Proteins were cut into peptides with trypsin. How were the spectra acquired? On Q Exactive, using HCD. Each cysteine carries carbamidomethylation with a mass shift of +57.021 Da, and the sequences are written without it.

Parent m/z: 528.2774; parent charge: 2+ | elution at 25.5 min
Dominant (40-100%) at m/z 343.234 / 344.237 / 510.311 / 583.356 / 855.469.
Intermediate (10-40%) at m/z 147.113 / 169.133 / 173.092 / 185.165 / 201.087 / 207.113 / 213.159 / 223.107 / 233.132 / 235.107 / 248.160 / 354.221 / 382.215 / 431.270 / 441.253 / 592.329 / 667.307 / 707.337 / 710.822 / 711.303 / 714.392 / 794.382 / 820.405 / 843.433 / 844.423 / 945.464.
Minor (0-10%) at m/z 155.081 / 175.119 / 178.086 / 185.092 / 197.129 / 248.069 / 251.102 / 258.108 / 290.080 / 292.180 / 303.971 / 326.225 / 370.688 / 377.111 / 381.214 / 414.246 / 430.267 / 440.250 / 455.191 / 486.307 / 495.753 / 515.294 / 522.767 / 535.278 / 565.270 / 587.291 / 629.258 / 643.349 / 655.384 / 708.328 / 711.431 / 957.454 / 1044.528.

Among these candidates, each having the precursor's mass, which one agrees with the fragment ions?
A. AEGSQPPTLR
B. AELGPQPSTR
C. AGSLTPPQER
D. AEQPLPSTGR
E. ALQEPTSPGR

The answer is A, AEGSQPPTLR. b and y ions matched to peaks: 8 for A, 3 for B, 1 for C, 3 for D and 1 for E.

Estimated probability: 0.99
Peak annotations:
ion	m/z
y_5	583.356
y_8	855.469
a_2	173.092
b_2	201.087
b_7	667.307
b_3	258.108
y_4	486.307
y_1	175.119
y_5++	292.180
b_5-H2O	455.191
Likely also present: LVEAQTPAAR (2+, m/z 528.30): b_2 213.159, y_4 414.246, y_5 515.294, y_6 643.349, y_7 714.392, y_8 843.433